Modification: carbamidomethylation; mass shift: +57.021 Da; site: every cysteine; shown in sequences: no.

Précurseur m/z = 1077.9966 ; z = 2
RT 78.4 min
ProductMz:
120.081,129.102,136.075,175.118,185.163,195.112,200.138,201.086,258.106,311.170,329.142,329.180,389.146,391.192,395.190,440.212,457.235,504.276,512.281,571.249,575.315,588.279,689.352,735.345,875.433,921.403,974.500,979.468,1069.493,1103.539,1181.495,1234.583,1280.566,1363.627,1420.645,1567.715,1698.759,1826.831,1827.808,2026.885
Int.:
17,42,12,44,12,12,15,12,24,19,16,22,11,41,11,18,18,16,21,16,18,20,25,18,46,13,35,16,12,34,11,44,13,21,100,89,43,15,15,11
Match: KAEQMFGEMEVWNAISER (very high, 99%)
Calculated mass: 2153.9874 Da; Error: -4.1 ppm; Explained intensity: 86%; Bond coverage: 16 of 17; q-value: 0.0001; Protein match: Pre-mRNA-processing factor 40 homolog A (Prpf40a, Q9R1C7); Order not fixed by the main ion series: S16-E17
Annotated peaks: 175.118: y1 | 391.192: y3 | 504.276: y4 | 575.315: y5 | 689.352: y6 | 875.433: y7 | 974.500: y8 | 1103.539: y9 | 1234.583: y10 | 1363.627: y11 | 1420.645: y12 | 1567.715: y13 | 1698.759: y14 | 1826.831: y15 | 2026.885: y17 | 200.138: b2 | 329.180: b3 | 457.235: b4 | 588.279: b5 | 735.345: b6 | 921.403: b8 | 1181.495: b10 | 1280.566: b11 | 311.170: b3-H2O | 440.212: b4-NH3 | 571.249: b5-NH3 | 1069.493: precursor-NH3²⁺ | 201.086: internal-AE | 258.106: internal-EQ | 329.142: internal-AEQ | 389.146: internal-EQM | 120.081: F immonium

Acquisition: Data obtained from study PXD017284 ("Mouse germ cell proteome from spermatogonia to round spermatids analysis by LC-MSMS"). The sample was obtained from Mus musculus. Experimental condition: material: male germ cells; fraction: fraction 2. Protease for the digest: trypsin. The instrument in this experiment was Q Exactive HF; ions were fragmented by HCD.